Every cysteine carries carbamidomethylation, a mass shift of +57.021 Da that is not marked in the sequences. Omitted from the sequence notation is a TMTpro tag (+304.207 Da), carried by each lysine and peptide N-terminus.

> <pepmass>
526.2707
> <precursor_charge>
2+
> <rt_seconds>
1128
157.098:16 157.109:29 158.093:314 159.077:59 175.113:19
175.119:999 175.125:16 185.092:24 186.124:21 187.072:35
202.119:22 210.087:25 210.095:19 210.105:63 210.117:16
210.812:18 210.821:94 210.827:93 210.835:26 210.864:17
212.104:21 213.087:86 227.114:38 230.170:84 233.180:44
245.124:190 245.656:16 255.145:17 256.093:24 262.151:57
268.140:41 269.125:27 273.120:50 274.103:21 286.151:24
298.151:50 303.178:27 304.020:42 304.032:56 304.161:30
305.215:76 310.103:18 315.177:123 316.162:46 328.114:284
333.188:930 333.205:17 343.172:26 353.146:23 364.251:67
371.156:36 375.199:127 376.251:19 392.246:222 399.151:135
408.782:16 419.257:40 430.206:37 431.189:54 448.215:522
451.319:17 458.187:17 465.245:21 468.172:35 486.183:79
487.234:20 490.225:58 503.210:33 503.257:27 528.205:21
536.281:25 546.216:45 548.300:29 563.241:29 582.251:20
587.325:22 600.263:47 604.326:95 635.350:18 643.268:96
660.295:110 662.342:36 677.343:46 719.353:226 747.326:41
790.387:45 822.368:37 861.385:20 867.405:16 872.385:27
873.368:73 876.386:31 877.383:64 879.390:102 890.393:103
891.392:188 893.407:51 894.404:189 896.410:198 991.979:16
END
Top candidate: SPDDASR (99%)
Theoretical neutral mass: 1050.5266 Da; Error: +0.2 ppm; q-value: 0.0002; Measured neutral mass: 1050.527 Da; Order not fixed by the main ion series: none
Ions assigned:
y1-H2O: 157.11
y1-NH3: 158.09
AS internal: 159.08
y1: 175.12
PD-CO internal: 185.09
DA internal: 187.07
PD internal: 213.09
y2-NH3: 245.12
DAS-H2O internal: 256.09
y2: 262.15
y5-H2O 2+: 273.12
DAS internal: 274.10
whole tag: 305.22
y3-H2O: 315.18
y3-NH3: 316.16
PDD internal: 328.11
y3: 333.19
a1: 364.25
b1: 392.25
PDDA internal: 399.15
y4-H2O: 430.21
y4-NH3: 431.19
y4: 448.22
PDDAS internal: 486.18
y5-NH3: 546.22
y5: 563.24
b3: 604.33
y6-NH3: 643.27
y6: 660.30
b4: 719.35
b5: 790.39

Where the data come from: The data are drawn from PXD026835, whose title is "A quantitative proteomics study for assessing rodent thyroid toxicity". The sample was obtained from Rattus norvegicus. Tissue lysed in RIPA buffer with inhibitors; SP3 digestion with trypsin; TMTpro 16-plex labelling; two fractions; nano-LC (UltiMate 3000, NanoMate ESI) on Q Exactive HF, top-15 data-dependent acquisition. The protease used was trypsin. Instrument: Q Exactive HF, HCD.